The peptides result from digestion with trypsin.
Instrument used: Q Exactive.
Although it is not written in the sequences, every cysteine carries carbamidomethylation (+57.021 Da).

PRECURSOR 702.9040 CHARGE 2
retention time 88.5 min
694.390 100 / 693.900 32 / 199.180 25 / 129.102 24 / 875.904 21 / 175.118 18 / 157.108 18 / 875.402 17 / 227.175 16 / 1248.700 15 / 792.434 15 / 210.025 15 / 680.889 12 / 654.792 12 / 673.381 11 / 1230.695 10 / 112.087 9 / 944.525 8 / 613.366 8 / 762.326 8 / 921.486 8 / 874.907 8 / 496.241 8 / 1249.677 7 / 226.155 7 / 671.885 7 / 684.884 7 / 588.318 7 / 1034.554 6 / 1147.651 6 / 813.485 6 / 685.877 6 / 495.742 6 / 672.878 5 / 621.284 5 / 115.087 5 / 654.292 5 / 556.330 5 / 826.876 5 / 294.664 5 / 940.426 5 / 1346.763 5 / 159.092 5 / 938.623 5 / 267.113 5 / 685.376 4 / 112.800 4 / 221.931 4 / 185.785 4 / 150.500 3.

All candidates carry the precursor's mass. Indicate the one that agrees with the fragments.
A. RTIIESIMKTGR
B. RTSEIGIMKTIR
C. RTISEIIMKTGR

A

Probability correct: 99%
Labelled peaks: [(112.087, "imm. R-NH3"), (157.108, "y1-H2O+"), (175.118, "y1+"), (199.180, "internal II-CO"), (227.175, "internal II"), (613.366, "b5+"), (693.900, "parent-H2O++"), (694.390, "parent-NH3++"), (792.434, "y7+"), (813.485, "b7+"), (921.486, "y8+"), (944.525, "b8+"), (1034.554, "y9+"), (1147.651, "y10+"), (1230.695, "b11+"), (1248.700, "y11+")]